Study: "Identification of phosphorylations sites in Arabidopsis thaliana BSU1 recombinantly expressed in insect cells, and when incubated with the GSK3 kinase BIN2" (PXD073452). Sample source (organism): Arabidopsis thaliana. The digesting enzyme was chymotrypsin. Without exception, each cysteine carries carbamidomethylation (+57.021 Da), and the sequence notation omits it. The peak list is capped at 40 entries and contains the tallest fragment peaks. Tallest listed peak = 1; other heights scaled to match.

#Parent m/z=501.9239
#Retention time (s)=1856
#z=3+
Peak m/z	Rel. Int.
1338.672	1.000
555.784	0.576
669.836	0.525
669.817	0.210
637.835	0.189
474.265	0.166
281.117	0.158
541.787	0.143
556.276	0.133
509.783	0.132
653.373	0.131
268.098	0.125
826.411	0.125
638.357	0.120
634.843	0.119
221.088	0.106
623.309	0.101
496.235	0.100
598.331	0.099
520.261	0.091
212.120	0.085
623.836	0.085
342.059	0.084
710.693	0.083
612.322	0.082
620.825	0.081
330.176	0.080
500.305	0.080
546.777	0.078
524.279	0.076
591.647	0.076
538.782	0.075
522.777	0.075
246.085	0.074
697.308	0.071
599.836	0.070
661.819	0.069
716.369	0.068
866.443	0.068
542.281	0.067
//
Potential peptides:
* FHKRM[Oxidation]PPEAIDF: high, 85%
Modified residues: oxidation on M5
Mass error: +10.5 ppm
Observed mass: 1502.750 Da
Cleavage: one end was not made by the enzyme
Marked peaks:
281.117 → y_2
496.235 → parent-17^3
520.261 → b_8^2
546.777 → b_9-18^2
555.784 → b_9^2
612.322 → b_10^2
623.309 → PPEAID internal
669.836 → b_11^2
716.369 → b_5
1338.672 → b_11